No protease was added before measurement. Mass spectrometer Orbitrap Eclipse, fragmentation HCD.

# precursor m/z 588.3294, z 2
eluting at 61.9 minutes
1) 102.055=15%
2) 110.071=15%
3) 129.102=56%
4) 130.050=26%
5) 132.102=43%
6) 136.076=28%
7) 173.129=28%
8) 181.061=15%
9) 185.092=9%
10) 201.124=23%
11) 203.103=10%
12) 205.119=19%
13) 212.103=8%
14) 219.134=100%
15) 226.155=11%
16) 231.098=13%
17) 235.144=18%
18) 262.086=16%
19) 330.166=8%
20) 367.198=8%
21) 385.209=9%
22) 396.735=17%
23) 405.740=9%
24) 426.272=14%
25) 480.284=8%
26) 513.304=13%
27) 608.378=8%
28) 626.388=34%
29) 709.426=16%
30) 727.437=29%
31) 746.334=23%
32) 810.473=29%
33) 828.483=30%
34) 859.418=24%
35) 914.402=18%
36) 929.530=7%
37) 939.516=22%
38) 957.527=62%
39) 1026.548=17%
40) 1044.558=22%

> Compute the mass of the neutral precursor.
Neutral mass = 2 × (m/z − 1.00728) = 1174.644 Da.

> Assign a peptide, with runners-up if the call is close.
KPSISITTESL - almost certain

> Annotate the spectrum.
y1 +L 132.10 | y2 +S 219.13 | b2 +KP 226.16 | b4 +SI 426.27 | b5 +S 513.30 | b6 +I 626.39 | b7 +T 727.44 | b8 +T 828.48 | b9 +E 957.53 | b10 +S 1044.56 | y2-H2O 201.12 | y3-H2O 330.17 | b6-H2O 608.38 | b7-H2O 709.43 | b8-H2O 810.47 | b8-H2O^2 405.74 | b9-H2O 939.52 | b10-H2O 1026.55 | a9 929.53 | int PS 185.09 | int TT 203.10 | int TE 231.10 | int PSIS 385.21 | imm. E 102.06

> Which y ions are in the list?
y1 and y2.

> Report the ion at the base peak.
m/z 219.134: y2, the last 2 residues (SL), charge 1+.

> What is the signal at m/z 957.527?
That's b9 at m/z 957.527, in other words the first 9 residues (KPSISITTE), charge 1+.